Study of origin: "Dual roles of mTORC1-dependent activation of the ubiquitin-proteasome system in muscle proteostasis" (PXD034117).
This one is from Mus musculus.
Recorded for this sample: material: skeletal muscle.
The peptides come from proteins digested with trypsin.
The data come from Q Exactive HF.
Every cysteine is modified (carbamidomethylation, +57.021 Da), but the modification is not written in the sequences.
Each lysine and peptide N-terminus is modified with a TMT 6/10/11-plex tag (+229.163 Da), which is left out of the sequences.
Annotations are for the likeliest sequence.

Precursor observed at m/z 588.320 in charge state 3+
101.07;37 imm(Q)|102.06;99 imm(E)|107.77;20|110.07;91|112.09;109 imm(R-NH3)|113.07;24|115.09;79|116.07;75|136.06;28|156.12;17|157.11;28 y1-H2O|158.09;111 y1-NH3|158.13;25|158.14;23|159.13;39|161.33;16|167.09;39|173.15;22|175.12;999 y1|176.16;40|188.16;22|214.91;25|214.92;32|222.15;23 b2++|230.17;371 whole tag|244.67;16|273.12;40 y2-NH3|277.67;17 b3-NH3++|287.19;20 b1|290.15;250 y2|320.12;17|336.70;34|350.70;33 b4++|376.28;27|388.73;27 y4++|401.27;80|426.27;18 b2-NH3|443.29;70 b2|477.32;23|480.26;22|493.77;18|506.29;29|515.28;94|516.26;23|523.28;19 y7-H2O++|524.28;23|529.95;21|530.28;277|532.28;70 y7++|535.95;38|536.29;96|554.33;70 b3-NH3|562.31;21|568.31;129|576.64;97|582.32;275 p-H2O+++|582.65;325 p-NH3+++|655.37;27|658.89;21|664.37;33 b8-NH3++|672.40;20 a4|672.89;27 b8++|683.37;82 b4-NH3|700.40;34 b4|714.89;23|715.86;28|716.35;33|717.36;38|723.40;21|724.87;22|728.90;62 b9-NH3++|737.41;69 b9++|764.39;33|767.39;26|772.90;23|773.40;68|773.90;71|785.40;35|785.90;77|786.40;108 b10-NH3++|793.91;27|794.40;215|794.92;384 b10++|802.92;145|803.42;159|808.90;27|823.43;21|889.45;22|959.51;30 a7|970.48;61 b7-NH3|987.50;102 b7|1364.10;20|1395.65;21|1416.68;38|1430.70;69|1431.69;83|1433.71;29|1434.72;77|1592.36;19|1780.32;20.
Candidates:
  GRQEASEKEDR	very high, 99%
Modifications: only the fixed ones
Chemical formula: C66[13C]8H125N21[15N]2O26
Protein match: Leucine-rich repeat-containing protein 47 (Lrrc47, Q505F5)
Protein's organism: Mus musculus
Residues the ladder does not order: Q3-E4, A5-E7